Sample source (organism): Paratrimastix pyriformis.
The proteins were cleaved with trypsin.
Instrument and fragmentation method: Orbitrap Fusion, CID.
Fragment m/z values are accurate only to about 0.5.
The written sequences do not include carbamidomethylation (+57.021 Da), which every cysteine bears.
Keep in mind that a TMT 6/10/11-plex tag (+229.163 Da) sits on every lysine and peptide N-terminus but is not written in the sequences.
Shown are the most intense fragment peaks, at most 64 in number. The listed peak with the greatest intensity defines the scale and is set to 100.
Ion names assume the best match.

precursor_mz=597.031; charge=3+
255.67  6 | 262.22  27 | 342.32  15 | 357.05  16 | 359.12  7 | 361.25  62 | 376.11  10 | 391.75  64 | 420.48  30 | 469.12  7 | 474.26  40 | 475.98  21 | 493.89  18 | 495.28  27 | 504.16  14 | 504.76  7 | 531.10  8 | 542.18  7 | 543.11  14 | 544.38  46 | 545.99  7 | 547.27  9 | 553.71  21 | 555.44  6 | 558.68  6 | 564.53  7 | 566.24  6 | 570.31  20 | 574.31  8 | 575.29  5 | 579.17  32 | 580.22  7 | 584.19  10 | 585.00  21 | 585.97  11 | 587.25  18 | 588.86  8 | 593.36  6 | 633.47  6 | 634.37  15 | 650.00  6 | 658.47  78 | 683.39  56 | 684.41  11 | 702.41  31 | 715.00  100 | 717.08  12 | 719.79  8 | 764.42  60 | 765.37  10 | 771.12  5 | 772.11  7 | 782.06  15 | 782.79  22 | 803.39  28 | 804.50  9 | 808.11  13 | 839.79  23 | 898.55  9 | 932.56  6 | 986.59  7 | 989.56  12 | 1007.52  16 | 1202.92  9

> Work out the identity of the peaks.
262.22 [y2], 361.25 [y3], 474.26 [y4], 587.25 [y5], 702.41 [y6], 803.39 [y7], 475.98 [y8^2+], 1007.52 [y9], 504.16 [y9^2+], 553.71 [y10^2+], 570.31 [b3], 683.39 [b4], 342.32 [b4^2+], 391.75 [b5^2+], 420.48 [b6^2+], 986.59 [b7], 493.89 [b7^2+], 544.38 [b8^2+], 658.47 [b10^2+], 715.00 [b11^2+], 764.42 [b12^2+], 808.11 [b13^2+], 932.56 [y8-H2O], 989.56 [y9-H2O], 495.28 [y9-H2O^2+], 804.50 [y7 M+1]

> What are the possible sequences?
INLLVGFTDILVSR (near certain)

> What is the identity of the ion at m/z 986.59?
m/z 986.59 = b7; the first 7 residues (INLLVGF), charge 1+.

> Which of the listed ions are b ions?
b3, b4, b5, b6, b7, b8, b10, b11, b12 and b13.

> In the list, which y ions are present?
y2, y3, y4, y5, y6, y7, y8, y9 and y10.